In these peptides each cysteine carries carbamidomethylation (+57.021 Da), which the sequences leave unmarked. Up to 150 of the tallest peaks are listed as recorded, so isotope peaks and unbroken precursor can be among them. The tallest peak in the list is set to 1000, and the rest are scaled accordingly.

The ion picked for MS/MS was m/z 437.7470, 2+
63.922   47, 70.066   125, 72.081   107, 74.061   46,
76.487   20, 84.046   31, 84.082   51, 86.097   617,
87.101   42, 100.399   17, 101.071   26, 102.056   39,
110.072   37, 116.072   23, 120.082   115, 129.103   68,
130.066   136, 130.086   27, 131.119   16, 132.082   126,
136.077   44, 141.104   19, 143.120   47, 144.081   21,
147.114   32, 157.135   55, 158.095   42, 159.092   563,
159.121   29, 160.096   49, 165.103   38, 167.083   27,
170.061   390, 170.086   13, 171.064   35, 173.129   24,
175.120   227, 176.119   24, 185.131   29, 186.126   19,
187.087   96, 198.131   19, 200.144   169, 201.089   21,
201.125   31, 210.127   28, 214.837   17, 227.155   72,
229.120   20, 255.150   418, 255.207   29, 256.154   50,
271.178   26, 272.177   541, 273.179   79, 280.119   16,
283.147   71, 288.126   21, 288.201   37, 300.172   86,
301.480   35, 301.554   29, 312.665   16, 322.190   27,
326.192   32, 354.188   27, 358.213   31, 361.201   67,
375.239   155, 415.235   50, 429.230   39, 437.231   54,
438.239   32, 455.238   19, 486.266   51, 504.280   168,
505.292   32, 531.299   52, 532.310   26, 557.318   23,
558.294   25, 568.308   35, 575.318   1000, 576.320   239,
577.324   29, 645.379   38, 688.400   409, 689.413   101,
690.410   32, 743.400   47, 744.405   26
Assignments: 175.12 is y1, 288.20 is y2, 375.24 is y3, 504.28 is y4, 575.32 is y5, 688.40 is y6, 300.17 is b2, 158.10 is y1-NH3, 271.18 is y2-NH3, 358.21 is y3-NH3, 486.27 is y4-H2O, 558.29 is y5-NH3, 272.18 is a2, 429.23 is prec-NH3 2+, 157.14 is int LA-CO, 173.13 is int SI-CO, 185.13 is int LA, 201.09 is int AE, 201.13 is int SI, 84.05 is imm E-H2O, 86.10 is imm L/I, 102.06 is imm E, 159.09 is imm W, 87.10 is imm L/I isotope, 160.10 is imm W isotope, 273.18 is a2 isotope, 576.32 is y5 isotope, 577.32 is y5 2nd isotope
Peptide: WLAESIR [98%]
Modifications: none | Calculated monoisotopic mass: 873.4709 Da | Precursor mass error: +9.8 ppm | Explained intensity: 57% | Backbone bonds with an ion: 6 of 6 | Observed mass: 873.479 Da | Stretches of unproven order: none

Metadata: Taxonomy: Homo sapiens. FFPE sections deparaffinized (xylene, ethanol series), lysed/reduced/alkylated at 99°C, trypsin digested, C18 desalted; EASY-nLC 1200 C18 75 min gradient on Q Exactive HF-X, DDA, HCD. Sample conditions: material: kidney biopsy, formalin-fixed paraffin-embedded; clinical group: focal segmental glomerulosclerosis (children). Enzymatic digestion was performed using trypsin. Fragmentation: HCD.